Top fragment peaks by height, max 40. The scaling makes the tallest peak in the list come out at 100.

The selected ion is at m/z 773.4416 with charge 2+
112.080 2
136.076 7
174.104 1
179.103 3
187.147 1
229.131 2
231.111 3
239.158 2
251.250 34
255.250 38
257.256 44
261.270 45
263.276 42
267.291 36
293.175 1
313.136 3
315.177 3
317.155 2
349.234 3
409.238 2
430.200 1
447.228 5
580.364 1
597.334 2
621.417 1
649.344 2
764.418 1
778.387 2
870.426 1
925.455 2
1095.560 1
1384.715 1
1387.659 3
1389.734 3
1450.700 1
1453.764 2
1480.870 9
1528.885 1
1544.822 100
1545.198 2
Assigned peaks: 621.42 (y(3)); 649.34 (b(4)); 778.39 (b(5)); 925.46 (b(6)); 1095.56 (b(8))
Assignment: [TMTpro]-ATGDEFAVK[TMTpro] - strong, 90%
Modifications: a TMTpro tag on the N-terminus and a TMTpro tag on K9 | Precursor mass error: -0.6 ppm | Explained intensity: 2% | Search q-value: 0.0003 | Precursor neutral mass: 1544.869 Da | Order taken from the database: A1-D4, A7-V8

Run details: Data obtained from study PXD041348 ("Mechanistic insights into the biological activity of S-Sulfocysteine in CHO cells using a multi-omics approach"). Organism: Cricetulus griseus. Recorded for this sample: run type: fraction series; strain: CHO-K1 GS; material: cells; extract: tryptic peptides, high pH reversed-phase fraction; fraction: fraction 2. The proteins had been digested by trypsin. Spectra from timsTOF Pro.